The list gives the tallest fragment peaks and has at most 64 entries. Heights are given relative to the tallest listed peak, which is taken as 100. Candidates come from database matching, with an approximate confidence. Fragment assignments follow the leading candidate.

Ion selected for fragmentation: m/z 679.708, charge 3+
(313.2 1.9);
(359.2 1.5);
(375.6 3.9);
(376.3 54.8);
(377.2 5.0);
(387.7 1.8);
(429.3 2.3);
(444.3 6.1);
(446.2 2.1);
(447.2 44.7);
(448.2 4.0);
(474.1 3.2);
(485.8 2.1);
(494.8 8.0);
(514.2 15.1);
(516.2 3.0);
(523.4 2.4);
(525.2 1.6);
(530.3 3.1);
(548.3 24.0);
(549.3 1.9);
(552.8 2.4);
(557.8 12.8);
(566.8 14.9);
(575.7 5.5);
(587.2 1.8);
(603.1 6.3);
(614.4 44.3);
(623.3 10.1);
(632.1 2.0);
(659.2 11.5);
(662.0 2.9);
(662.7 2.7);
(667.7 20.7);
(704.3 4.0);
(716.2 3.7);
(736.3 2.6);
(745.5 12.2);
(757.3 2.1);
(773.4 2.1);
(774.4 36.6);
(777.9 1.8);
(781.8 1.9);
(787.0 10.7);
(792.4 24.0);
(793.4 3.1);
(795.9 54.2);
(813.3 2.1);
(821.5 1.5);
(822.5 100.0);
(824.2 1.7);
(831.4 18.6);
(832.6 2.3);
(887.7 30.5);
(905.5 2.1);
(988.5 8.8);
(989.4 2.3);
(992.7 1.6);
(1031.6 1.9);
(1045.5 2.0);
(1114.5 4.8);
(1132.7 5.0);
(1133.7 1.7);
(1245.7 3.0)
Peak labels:
822.5 → b14-H2O++
376.3 → y1
795.9 → b13++
447.2 → y2
614.4 → b10-H2O++
774.4 → b5
887.7 → b6
792.4 → y5
548.3 → y3
514.2 → b8-H2O++
566.8 → b9++ or y9-H2O++
557.8 → b9-H2O++
745.5 → b12++
787.0 → b13-H2O++
623.3 → b10++ or y10-H2O++
988.5 → b7
494.8 → b7++
575.7 → y9++
377.2 → y1 M+1
1114.5 → b9-H2O
448.2 → y2 M+1
793.4 → y5 M+1
530.3 → y3-H2O
1245.7 → b10
523.4 → b8++
429.3 → y2-H2O
989.4 → b7 M+1
757.3 → b5-NH3
485.8 → b7-H2O++
905.5 → y6
1045.5 → b8
549.3 → y3 M+1
Best candidate: (tmt)-ETNTVITGSLDETAK(tmt)
ID confidence: firm
Matched intensity: 81%
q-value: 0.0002
Protein's organism: Paratrimastix pyriformis
Measured neutral mass: 2036.102 Da
Stretches of unproven order: E1-V5, D11-E12

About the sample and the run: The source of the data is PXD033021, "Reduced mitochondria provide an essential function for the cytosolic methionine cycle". Sample: Paratrimastix pyriformis. Sample conditions: material: cells; tmt channels: differential centrifugation subcellular fractions (LOPIT). The digestion used trypsin. Tandem mass spectra were obtained on Orbitrap Fusion by means of CID fragmentation. The fragment scans are low resolution (about ±0.5 m/z).